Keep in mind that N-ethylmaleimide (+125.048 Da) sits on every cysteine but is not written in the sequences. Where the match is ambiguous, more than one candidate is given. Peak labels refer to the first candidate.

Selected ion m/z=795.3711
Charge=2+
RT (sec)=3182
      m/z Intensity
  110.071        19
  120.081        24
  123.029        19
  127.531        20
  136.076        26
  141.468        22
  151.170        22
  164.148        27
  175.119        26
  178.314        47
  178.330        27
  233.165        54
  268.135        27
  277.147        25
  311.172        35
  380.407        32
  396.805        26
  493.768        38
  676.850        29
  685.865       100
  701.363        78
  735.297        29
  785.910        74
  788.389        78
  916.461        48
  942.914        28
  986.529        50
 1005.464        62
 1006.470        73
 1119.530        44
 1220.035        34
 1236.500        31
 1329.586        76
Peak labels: 701.363 y7, 788.389 y8, 1329.586 y12, 233.165 a2, 916.461 y9, 175.119 y1, 120.081 Imm-F
Proposed sequence: LFGCQQSPGSEGVR
How sure: 0.90
PTMs: only the fixed ones
Formula: C67H104N20O23S
Calculated monoisotopic mass: 1588.7304 Da
Precursor mass error: -1.7 ppm
Intensity explained: 29%
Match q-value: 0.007
Protein match: RHTO0S01e07294g1_1 (FGENESH: predicted gene_10.40, A0A061AF79)
Position in protein: 17-30
Organism: Rhodotorula toruloides
Order not fixed by the main ion series: L1-F2, G3-Q5, P8-V13

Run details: The study covers Yarrowia lipolytica and Rhodotorula toruloides. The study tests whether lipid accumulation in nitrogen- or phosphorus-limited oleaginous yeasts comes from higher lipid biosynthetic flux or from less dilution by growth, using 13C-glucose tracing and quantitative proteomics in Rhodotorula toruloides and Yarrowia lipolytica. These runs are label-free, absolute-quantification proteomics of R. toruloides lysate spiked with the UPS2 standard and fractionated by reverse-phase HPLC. The digesting enzyme was trypsin. Peptides were fragmented with HCD.